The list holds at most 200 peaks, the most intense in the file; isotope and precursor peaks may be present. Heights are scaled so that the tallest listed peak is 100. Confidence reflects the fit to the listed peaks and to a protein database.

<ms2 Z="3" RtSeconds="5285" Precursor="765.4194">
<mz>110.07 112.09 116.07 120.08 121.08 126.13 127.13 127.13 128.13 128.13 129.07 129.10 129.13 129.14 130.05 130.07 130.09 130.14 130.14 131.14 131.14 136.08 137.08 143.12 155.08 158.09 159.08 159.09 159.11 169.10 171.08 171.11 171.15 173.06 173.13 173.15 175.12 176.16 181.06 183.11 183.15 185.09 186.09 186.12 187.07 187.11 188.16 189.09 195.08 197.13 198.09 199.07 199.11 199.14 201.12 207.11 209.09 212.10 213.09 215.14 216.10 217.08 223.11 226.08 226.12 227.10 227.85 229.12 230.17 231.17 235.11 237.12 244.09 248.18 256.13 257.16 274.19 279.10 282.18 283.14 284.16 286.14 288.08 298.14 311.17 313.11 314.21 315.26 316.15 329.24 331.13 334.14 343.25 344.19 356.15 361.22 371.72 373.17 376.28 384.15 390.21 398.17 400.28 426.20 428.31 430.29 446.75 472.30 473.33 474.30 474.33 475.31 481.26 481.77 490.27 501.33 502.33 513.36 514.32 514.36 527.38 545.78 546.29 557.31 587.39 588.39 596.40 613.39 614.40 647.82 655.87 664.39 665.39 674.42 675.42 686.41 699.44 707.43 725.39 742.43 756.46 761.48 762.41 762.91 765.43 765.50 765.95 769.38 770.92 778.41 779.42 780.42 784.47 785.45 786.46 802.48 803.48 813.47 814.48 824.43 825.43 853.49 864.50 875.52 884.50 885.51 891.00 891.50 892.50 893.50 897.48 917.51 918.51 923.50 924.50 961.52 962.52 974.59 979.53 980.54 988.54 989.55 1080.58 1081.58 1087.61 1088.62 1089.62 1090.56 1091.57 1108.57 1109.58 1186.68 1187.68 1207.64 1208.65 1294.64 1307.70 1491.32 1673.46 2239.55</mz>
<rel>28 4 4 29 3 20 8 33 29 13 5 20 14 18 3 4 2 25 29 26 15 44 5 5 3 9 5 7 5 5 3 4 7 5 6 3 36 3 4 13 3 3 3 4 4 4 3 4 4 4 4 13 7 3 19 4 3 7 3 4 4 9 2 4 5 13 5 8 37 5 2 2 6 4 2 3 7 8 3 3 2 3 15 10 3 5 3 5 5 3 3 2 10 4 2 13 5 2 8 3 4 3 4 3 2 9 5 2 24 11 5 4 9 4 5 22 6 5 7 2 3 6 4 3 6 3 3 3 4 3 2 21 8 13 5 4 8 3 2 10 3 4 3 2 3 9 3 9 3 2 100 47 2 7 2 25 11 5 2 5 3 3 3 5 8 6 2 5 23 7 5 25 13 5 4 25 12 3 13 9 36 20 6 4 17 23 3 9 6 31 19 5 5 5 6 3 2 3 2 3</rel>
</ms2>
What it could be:
- (+229.16)-LSAYDLSEVVADQSILSVR (very high, 99%)
Calculated monoisotopic mass: 2293.2368 Da
Precursor error: -0.2 ppm
Matched intensity: 70%
Species: Drosophila melanogaster
Fragment ions:
| m/z | ion |
|---|---|
| 175.12 | y1 |
| 274.19 | y2 |
| 361.22 | y3 |
| 474.30 | y4 |
| 587.39 | y5 |
| 674.42 | y6 |
| 802.48 | y7 |
| 917.51 | y8 |
| 988.54 | y9 |
| 1087.61 | y10 |
| 1186.68 | y11 |
| 343.25 | b1 |
| 430.29 | b2 |
| 501.33 | b3 |
| 664.39 | b4 |
| 779.42 | b5 |
| 892.50 | b6 |
| 979.53 | b7 |
| 1108.57 | b8 |
| 1207.64 | b9 |
| 158.09 | y1-NH3 |
| 257.16 | y2-NH3 |
| 344.19 | y3-NH3 |
| 784.47 | y7-H2O |
| 785.45 | y7-NH3 |
| 961.52 | b7-H2O |
| 1090.56 | b8-H2O |
| 315.26 | a1 |
| 473.33 | a3 |
| 864.50 | a6 |
| 1080.58 | a8 |
| 143.12 | int(VA-CO) |
| 159.08 | int(SA) |
| 159.11 | int(SV-CO) |
| 169.10 | int(SV-H2O) |
| 171.11 | int(VA) |
| 171.15 | int(VV-CO) |
| 173.13 | int(LS-CO) |
| 183.11 | int(LS-H2O) |
| 187.07 | int(AD) |
| 187.11 | int(SV) |
| 189.09 | int(SE-CO) |
| 198.09 | int(QS-H2O) |
| 199.07 | int(SE-H2O) |
| 199.14 | int(VV) |
| 201.12 | int(LS) |
| 207.11 | int(AY-CO) |
| 216.10 | int(QS) |
| 217.08 | int(SE) |
| 229.12 | int(DL) |
| 235.11 | int(AY) |
| 244.09 | int(DQ) |
| 279.10 | int(YD) |
| 286.14 | int(VAD) |
| 298.14 | int(DLS-H2O) |
| 313.11 | int(DQS-H2O) |
| 314.21 | int(SIL) |
| 316.15 | int(DLS) |
| 331.13 | int(DQS) |
| 112.09 | immonium R-NH3 |
| 136.08 | immonium Y |
| 230.17 | tag ion |
| 126.13 | reporter |
| 127.13 | reporter |
| 127.13 | reporter |
| 128.13 | reporter |
| 128.13 | reporter |
| 129.13 | reporter |
| 129.14 | reporter |
| 130.14 | reporter |
| 130.14 | reporter |
| 131.14 | reporter |
| 131.14 | reporter |
| 137.08 | immonium Y 13C |
| 231.17 | tag ion 13C |
| 474.33 | a3 13C |
| 475.31 | y4 13C |
| 502.33 | b3 13C |
| 588.39 | y5 13C |
| 665.39 | b4 13C |
| 675.42 | y6 13C |
| 780.42 | b5 13C |
| 786.46 | y7-NH3 13C |
| 803.48 | y7 13C |
| 893.50 | b6 13C |
| 918.51 | y8 13C |
| 962.52 | b7-H2O 13C |
| 980.54 | b7 13C |
| 989.55 | y9 13C |
| 1081.58 | a8 13C |
| 1091.57 | b8-H2O 13C |
| 1109.58 | b8 13C |
| 1187.68 | y11 13C |
| 1208.65 | b9 13C |

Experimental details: The sample was prepared from Drosophila melanogaster. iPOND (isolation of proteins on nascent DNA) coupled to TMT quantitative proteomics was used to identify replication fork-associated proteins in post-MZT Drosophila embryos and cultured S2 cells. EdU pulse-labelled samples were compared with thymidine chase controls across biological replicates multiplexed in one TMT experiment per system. The protein sample was treated with trypsin for digestion. Fragment ions were generated by HCD.